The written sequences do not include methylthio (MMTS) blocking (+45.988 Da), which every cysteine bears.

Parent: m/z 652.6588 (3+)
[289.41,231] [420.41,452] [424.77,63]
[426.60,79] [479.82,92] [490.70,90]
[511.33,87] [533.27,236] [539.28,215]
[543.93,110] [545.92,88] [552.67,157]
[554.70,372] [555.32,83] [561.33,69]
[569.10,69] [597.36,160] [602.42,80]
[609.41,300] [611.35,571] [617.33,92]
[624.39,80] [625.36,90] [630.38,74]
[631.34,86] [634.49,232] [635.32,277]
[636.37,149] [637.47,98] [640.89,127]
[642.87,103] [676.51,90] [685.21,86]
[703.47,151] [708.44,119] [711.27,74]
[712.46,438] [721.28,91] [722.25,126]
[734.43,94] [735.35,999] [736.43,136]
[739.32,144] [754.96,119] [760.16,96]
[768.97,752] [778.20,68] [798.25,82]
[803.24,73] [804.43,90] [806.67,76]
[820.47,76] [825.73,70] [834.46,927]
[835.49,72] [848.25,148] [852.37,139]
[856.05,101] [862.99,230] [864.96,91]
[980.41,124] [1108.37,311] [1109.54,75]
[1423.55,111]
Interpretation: DGGNGPAGLLQQISDIMGGR
Probability: 99%
Other contenders: none found
Theoretical neutral mass: 1954.9531 Da; Matched intensity: 69%; Neutral mass: 1954.955 Da; Residues whose order the peaks leave open: D1-A7, G8-L9, S14-D15, G19-R20
Fragment assignments: y7+ at 735.35, b17++ at 834.46, b16++ at 768.97, b13++ at 611.35, y4+ at 420.41, b15++ at 712.46, b12++ at 554.70, b12+ at 1108.37, y11++ at 609.41, y5+ at 533.27, b18++ at 862.99, y10++ at 552.67, b15-H2O++ at 703.47, y8+ at 848.25, b9+ at 739.32, b10+ at 852.37, y7+ M+1 at 736.43, b9-NH3+ at 722.25, b11+ at 980.41, b15+ at 1423.55, y10-H2O++ at 543.93, b16-H2O++ at 760.16, b11++ at 490.70, b12-H2O++ at 545.92, y6-NH3+ at 631.34, b13-H2O++ at 602.42, b10++ at 426.60, b12+ M+1 at 1109.54, y6-H2O+ at 630.38, a9+ at 711.27, b7+ at 569.10, y8++ at 424.77

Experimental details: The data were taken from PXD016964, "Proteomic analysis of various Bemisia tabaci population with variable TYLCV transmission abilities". Source species: Bemisia tabaci. Sample conditions: material: whole adult insects; medium: cotton seedlings. Peptides were produced with trypsin as the protease. For these measurements the instrument was LTQ Orbitrap Velos. Fragments were measured at unit resolution, so match them within 0.5 m/z.